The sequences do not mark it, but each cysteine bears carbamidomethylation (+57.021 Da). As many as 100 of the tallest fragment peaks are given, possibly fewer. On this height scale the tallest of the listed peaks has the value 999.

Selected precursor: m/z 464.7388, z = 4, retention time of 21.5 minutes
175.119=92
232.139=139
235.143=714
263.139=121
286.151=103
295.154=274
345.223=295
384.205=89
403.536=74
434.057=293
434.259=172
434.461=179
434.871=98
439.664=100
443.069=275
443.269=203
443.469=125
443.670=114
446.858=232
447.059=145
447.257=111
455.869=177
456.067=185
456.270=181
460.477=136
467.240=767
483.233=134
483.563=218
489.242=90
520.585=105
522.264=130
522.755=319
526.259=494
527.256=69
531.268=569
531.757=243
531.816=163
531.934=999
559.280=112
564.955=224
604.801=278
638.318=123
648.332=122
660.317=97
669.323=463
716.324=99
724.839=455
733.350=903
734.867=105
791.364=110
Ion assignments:
mz,ion
175.12,y(1) +R
295.15,y(4)++ +ERE
467.24,y(7)++ +SKE
531.27,y(8)++ +Q
604.80,y(9)++ +F
403.54,y(9)+++
669.32,y(10)++ +E
733.35,y(11)++ +Q
489.24,y(11)+++
531.93,y(12)+++ +K
564.96,y(13)+++ +V
263.14,b(2) +YV
648.33,b(5) +KQE
286.15,y(2)-H2O
522.26,y(8)-H2O++
522.76,y(8)-NH3++
660.32,y(10)-H2O++
724.84,y(11)-NH3++
235.14,a(2)
460.48,p-NH3++++
Proposed sequence: YVKQEFQSKEERER, secure
Modified residues: none
Formula: C80H126N24O27
Mass error: +2.0 ppm
Matched intensity: 58%
Bonds covered: 9 of 13
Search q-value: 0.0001
Source protein: Titin (Ttn, A2ASS6)
Protein positions: 33678-33691
Species: Mus musculus

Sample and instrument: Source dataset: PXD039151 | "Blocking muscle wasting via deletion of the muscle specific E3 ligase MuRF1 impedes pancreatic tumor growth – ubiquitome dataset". The sample material stems from Mus musculus. Recorded for this sample: material: tibialis anterior muscle (pooled); extract: diGly (K-ε-GG) ubiquitin remnant peptide enrichment. Digestion: trypsin. Instrument used: Orbitrap Fusion Lumos. Fragmentation used: HCD.